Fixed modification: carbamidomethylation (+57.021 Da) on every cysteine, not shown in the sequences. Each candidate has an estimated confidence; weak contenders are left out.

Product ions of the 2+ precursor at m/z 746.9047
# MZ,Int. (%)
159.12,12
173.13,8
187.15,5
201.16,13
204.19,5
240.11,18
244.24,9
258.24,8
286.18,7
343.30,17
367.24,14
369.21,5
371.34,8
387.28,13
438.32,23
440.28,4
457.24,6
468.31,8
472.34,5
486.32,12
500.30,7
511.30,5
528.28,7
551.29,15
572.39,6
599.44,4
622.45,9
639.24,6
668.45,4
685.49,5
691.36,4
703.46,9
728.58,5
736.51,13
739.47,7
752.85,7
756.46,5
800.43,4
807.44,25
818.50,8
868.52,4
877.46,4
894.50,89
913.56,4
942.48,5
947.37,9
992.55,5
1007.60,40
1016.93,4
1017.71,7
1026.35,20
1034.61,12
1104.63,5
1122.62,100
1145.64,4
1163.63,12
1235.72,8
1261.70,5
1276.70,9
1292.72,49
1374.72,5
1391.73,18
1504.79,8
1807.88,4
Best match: VTGIDISANALAYGK - confident
Mods: none; Chemical formula: C66H109N17O22; Monoisotopic mass: 1491.7933 Da; Error: +1.0 ppm; Intensity explained: 66%; Backbone bonds with an ion: 12 of 14; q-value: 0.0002; Neutral mass: 1491.795 Da; Order not shown by the fragments: V1-T2, G14-K15
Assigned peaks: 173.13 (a2+), 187.15 (y2-NH3+), 201.16 (b2+), 204.19 (y2+), 240.11 (b3-H2O+), 258.24 (b3+), 343.30 (a4+), 367.24 (y3+), 371.34 (b4+), 438.32 (y4+), 468.31 (b5-H2O+), 486.32 (b5+), 551.29 (y5+), 599.44 (b6+), 622.45 (y6+), 668.45 (b7-H2O+), 736.51 (y7+), 739.47 (b8-H2O+), 807.44 (y8+), 877.46 (y9-NH3+), 894.50 (y9+), 942.48 (b10+), 1007.60 (y10+), 1104.63 (y11-H2O+), 1122.62 (y11+), 1235.72 (y12+), 1261.70 (a13+), 1292.72 (y13+)

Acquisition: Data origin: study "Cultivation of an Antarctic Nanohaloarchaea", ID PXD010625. Proteins were subjected to digestion with trypsin. Measurements were performed with Orbitrap Fusion Lumos as the instrument. Fragment masses are of low resolution, good to about 0.5 m/z.